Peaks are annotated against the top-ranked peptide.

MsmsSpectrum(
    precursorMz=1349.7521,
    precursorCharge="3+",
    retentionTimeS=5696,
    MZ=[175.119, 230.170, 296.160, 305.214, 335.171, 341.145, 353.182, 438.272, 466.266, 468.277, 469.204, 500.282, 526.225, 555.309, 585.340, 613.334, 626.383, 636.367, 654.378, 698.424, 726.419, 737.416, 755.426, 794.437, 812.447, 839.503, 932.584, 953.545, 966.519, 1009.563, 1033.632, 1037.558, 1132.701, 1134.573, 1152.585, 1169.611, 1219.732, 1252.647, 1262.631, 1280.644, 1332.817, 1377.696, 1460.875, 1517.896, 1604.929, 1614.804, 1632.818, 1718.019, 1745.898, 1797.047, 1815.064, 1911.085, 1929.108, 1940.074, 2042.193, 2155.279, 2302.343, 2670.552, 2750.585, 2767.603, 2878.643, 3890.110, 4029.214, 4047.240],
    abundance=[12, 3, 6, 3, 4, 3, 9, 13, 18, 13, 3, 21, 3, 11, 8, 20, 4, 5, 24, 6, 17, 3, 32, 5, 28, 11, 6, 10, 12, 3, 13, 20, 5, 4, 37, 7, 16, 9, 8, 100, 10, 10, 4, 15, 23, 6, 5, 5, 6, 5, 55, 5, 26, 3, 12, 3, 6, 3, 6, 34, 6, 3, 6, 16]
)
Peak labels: 1280.644 b10 | 1815.064 y14 | 1152.585 b9 | 2767.603 y23 | 755.426 b4 | 812.447 b5 | 1929.108 y15 | 654.378 b3 | 1604.929 y12 | 500.282 y4 | 613.334 internal PPTGIF | 1037.558 b8 | 466.266 internal PPTGI | 1219.732 y8 | 4047.240 prec | 1517.896 y11 | 438.272 internal IINP | 1033.632 y6 | 468.277 b1 | 175.119 y1 | 2042.193 y16 | 966.519 b7 | 555.309 b2 | 1377.696 b11 | 1332.817 y9 | 353.182 internal PPTG | 1252.647 a10 | 1262.631 b10-H2O | 932.584 y5 | 296.160 internal PPT | 1614.804 b14-H2O | 2750.585 y23-NH3 | 2878.643 y24-NH3 | 2302.343 y18 | 1745.898 b15 | 1132.701 y7 | 1718.019 y13 | 1797.047 y14-H2O | 794.437 b5-H2O | 1632.818 b14 | 636.367 b3-H2O | 1911.085 y15-H2O | 1460.875 y10 | 626.383 a3 | 1134.573 b9-H2O | 341.145 internal DQP | 2155.279 y17 | 1009.563 a8 | 469.204 internal PGADQ | 305.214 cleaved tag | 737.416 b4-H2O | 2670.552 y22
Matches:
1. (+304.21)-YSVTGPGADQPPTGIFIINPISGQLSVTK(+304.21)PLDR (confidence 0.99)
PTMs: a TMTpro tag on the N-terminus and a TMTpro tag on K29
Chemical formula: C171[13C]14H298N42[15N]4O54
Calculated mass: 4046.2338 Da
Precursor mass error: +0.2 ppm
Explained intensity: 90%
Backbone bonds with an ion: 27 of 32
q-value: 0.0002
Source protein: Cadherin-2 (Cdh2, Q9Z1Y3)
Protein positions: 195-227

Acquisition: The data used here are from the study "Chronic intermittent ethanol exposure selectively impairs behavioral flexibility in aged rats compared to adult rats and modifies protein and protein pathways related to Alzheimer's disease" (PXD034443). Taxonomy: Rattus norvegicus. Experimental condition: material: hippocampus; time: aged (70 weeks old at start); tmt mix: ethanol gavage and water gavage rats; fraction: 16. Digested with trypsin. The instrument in this experiment was Q Exactive HF.